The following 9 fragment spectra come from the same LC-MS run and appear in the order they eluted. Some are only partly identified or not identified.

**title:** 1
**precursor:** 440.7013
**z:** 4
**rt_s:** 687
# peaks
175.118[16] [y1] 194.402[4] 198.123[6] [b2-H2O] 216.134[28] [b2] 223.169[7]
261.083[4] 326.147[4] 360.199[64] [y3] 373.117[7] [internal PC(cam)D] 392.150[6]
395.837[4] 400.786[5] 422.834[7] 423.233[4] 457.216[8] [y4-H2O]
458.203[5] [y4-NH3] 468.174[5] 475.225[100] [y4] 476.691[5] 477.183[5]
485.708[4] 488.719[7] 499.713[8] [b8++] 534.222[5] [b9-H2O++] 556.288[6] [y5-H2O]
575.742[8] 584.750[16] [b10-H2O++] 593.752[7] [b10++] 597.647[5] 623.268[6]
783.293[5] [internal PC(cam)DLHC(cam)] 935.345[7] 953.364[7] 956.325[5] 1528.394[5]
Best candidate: SKPC(cam)DLHC(cam)STVDGQR, 0.90
Source protein: ADAMTS-like protein 2 (Adamtsl2, Q7TSK7)

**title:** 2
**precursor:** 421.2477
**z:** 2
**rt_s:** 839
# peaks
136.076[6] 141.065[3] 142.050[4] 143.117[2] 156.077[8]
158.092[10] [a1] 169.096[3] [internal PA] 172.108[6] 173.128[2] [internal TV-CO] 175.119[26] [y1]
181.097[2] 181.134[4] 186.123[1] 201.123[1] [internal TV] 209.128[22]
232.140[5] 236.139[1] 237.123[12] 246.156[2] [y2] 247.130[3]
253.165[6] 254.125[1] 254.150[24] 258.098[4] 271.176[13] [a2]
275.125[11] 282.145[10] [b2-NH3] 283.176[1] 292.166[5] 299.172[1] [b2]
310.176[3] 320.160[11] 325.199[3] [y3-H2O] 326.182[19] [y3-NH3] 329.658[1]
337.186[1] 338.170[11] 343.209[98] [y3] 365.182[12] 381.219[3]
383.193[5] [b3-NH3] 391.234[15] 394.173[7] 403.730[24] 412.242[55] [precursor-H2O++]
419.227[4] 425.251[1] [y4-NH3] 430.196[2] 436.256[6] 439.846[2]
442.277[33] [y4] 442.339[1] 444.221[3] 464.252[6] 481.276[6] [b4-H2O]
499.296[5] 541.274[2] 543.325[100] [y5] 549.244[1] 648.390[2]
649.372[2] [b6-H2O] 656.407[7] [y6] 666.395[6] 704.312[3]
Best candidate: (cam)-QLTVPAR, 0.85; another sequence or form, 0.15
Source protein: ADAMTS-like protein 2 (Adamtsl2, Q7TSK7)

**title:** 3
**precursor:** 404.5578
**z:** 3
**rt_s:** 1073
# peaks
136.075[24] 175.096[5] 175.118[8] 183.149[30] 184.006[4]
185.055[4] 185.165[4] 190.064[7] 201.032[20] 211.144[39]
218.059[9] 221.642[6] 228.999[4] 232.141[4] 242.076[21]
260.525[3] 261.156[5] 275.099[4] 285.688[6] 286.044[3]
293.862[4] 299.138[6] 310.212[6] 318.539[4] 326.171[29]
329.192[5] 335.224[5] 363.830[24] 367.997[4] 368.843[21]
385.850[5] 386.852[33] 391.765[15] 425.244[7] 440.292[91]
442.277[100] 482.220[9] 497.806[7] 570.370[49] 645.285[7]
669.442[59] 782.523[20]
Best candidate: no reliable match

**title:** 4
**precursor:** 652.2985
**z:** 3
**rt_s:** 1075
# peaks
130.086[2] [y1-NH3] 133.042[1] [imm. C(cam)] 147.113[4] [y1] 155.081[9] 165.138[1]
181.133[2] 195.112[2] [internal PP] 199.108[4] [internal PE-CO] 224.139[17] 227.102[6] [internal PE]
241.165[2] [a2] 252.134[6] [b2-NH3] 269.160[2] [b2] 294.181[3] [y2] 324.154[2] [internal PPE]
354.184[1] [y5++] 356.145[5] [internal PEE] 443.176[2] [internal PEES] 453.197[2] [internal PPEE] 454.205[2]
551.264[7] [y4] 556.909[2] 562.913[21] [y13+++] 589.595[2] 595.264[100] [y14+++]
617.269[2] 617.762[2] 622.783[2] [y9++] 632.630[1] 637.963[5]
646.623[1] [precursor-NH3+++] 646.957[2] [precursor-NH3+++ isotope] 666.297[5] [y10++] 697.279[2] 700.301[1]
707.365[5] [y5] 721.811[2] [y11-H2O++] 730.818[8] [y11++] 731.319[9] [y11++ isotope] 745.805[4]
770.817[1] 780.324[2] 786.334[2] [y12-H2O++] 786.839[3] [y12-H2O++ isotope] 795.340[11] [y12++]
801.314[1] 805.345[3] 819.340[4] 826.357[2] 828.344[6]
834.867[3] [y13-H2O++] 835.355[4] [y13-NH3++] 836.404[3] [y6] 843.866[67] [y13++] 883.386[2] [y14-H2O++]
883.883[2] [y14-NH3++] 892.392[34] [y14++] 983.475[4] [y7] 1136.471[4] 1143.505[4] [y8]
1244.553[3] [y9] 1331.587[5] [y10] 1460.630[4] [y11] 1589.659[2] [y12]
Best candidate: (carb)-KPPEESTC(cam)FERPC(cam)FK, 0.85; K(carb)PPEESTC(cam)FERPC(cam)FK, 0.05
The doubt is over which residue is modified.
Source protein: ADAMTS-like protein 2 (Adamtsl2, Q7TSK7)

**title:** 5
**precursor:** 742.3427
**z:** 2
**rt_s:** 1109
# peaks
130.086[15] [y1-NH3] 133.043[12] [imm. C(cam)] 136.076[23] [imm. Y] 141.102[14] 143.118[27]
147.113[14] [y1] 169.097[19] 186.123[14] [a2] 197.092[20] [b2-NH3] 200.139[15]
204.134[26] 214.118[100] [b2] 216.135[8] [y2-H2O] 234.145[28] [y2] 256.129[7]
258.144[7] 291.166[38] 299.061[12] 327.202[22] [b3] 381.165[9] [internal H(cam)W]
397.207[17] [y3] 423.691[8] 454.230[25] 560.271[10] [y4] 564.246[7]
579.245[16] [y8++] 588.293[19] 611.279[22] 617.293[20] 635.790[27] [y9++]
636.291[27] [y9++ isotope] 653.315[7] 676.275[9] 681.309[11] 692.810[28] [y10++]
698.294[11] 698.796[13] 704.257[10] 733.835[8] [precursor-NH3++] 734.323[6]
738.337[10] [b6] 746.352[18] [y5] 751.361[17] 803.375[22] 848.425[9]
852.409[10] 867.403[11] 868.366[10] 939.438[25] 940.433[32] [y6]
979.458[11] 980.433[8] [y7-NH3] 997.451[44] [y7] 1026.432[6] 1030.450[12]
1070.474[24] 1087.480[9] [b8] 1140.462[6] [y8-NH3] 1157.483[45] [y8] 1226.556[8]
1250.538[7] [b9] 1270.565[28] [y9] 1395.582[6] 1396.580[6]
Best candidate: VNLC(cam)GH(cam)WYYSK, 0.65; another sequence or form, 0.35

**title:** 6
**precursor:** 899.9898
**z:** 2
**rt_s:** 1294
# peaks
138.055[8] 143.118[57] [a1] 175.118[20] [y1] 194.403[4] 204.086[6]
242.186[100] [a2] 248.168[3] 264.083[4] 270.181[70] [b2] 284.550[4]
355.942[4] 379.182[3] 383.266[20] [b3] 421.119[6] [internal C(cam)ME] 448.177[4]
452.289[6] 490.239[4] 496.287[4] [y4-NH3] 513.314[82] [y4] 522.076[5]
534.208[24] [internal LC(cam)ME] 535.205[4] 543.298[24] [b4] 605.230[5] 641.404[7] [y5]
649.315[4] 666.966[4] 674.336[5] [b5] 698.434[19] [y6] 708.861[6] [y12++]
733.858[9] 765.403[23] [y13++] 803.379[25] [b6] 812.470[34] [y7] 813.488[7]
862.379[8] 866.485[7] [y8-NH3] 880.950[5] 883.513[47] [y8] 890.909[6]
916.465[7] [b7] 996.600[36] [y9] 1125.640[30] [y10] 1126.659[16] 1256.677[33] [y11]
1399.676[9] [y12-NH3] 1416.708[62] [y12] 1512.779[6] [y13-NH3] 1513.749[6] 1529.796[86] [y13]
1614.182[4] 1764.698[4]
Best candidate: (cam)-LVLC(cam)MELANGKPQIR, 0.70; another sequence or form, 0.30

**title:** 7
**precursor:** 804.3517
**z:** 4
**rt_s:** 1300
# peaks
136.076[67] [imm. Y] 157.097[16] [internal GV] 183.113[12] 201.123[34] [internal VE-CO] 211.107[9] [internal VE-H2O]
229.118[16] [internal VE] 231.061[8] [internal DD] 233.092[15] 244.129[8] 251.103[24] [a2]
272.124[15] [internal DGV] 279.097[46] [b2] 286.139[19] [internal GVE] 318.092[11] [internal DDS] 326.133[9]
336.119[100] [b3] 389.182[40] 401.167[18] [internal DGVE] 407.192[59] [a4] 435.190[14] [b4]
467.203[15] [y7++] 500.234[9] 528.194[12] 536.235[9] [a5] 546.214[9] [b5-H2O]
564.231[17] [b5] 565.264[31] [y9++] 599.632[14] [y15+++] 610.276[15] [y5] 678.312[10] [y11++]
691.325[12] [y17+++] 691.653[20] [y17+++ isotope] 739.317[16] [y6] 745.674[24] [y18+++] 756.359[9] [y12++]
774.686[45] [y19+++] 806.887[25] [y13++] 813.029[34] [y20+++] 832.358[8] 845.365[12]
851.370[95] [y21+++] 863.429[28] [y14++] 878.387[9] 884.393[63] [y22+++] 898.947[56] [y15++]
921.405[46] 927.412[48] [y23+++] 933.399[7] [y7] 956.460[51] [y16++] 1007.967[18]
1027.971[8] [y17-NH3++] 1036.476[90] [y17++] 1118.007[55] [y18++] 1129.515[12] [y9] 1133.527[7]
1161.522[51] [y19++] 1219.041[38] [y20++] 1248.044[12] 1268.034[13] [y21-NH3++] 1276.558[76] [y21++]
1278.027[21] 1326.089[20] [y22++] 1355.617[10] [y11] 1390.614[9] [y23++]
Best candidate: YDGVEVDDSYC(cam)DALTRPEPVH(cam)EFC(cam)AGR, 0.75; another sequence or form, 0.25

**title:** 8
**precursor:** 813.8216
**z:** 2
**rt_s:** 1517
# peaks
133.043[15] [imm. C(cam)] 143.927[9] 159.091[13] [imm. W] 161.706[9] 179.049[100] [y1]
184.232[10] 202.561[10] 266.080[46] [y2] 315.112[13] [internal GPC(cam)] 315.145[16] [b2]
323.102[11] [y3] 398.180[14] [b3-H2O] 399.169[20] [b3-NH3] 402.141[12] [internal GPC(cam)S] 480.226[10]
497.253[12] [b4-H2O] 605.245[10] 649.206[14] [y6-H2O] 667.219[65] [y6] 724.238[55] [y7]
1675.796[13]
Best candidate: QWTVSDWGPC(cam)SGSC(cam), 0.90
Source protein: ADAMTS-like protein 2 (Adamtsl2, Q7TSK7)

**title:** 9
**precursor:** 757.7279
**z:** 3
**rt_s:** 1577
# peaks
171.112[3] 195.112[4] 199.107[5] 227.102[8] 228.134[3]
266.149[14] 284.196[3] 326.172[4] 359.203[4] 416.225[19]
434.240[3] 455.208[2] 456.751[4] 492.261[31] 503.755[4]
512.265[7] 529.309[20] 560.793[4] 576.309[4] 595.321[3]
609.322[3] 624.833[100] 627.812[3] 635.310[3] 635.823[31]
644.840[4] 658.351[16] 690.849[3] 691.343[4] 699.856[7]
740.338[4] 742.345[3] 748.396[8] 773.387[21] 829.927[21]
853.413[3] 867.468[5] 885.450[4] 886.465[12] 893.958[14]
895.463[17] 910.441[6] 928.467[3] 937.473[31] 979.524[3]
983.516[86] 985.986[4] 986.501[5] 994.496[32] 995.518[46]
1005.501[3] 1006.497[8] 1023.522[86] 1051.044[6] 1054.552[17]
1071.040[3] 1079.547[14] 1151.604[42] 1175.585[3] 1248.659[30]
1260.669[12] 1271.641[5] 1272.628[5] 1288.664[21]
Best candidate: unidentified

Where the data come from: organism=Mus musculus. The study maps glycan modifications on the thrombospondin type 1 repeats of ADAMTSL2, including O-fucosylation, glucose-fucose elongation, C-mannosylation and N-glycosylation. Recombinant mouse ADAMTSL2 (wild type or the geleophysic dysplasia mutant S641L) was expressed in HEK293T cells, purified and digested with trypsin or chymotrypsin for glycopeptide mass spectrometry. The sample: strain: HEK293T (expression host); material: purified recombinant ADAMTSL2-Myc-6xHis protein. Proteolytic enzyme: trypsin. The spectra come from Q Exactive, and fragmentation was by HCD.